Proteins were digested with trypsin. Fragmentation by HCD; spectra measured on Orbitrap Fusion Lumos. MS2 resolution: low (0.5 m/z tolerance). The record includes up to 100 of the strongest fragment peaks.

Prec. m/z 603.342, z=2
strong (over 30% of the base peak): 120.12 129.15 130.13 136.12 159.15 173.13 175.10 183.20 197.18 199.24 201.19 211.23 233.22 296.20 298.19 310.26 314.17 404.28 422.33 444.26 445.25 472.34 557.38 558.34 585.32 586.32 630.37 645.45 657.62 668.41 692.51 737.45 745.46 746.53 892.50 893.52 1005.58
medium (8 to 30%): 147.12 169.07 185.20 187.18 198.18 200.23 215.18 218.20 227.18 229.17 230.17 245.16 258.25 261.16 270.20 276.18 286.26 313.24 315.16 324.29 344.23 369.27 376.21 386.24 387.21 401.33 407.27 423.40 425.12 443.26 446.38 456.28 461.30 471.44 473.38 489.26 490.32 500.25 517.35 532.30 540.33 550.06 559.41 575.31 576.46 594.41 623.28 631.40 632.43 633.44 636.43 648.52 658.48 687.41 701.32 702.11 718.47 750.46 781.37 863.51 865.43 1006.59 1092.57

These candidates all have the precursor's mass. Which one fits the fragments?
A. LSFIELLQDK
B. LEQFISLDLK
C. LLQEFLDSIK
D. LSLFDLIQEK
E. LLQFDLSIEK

Candidate D: LSLFDLIQEK. b and y ion matches: 6 for A, 6 for B, 6 for C, 14 for D and 5 for E.

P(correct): 0.99
Fragment annotation: 147.12 y1 | 276.18 y2 | 404.28 y3 | 517.35 y4 | 630.37 y5 | 745.46 y6 | 892.50 y7 | 1005.58 y8 | 1092.57 y9 | 201.19 b2 | 314.17 b3 | 461.30 b4 | 576.46 b5 | 129.15 y1-18 | 386.24 y3-18 | 387.21 y3-17 | 500.25 y4-17 | 183.20 b2-18 | 296.20 b3-18 | 443.26 b4-18 | 558.34 b5-18 | 173.13 a2 | 286.26 a3 | 594.41 parent-18^2 | 120.12 imm(F) | 746.53 y6 iso1 | 893.52 y7 iso1 | 1006.59 y8 iso1